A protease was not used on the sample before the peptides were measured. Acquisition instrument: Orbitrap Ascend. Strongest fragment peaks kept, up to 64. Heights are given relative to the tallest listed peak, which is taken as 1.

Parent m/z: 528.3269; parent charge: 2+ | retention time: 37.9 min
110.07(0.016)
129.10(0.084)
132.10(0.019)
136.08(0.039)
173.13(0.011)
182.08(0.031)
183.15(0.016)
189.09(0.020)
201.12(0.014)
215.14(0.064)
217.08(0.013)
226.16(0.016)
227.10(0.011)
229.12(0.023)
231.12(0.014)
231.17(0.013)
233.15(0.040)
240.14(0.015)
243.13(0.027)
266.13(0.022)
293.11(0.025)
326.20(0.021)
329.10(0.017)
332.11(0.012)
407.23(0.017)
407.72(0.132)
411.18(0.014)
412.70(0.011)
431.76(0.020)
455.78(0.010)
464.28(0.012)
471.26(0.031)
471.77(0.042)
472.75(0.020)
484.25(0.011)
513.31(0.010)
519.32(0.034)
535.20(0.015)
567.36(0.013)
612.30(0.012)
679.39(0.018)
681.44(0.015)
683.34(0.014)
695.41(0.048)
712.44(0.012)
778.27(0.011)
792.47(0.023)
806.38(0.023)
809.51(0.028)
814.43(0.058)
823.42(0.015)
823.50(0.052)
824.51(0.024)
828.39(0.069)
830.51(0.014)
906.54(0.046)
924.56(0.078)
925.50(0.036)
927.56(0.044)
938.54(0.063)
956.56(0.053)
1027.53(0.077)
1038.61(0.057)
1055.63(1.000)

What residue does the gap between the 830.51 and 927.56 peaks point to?
The gap is 97.05, which matches proline (P), residue mass 97.05.

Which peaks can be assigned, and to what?
y1 +L 132.10
y2 +T 233.15
y7 830.51
y8 +P 927.56
y8 2+ 464.28
b2 +KP 226.16
b5 +IEV 567.36
b6 +Q 695.41
b7 +K 823.50
b8 +T 924.56
y2-H2O 215.14
b8-H2O 906.54
prec-H2O 2+ 519.32

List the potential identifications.
KPIEVQKTL
ID confidence: 0.99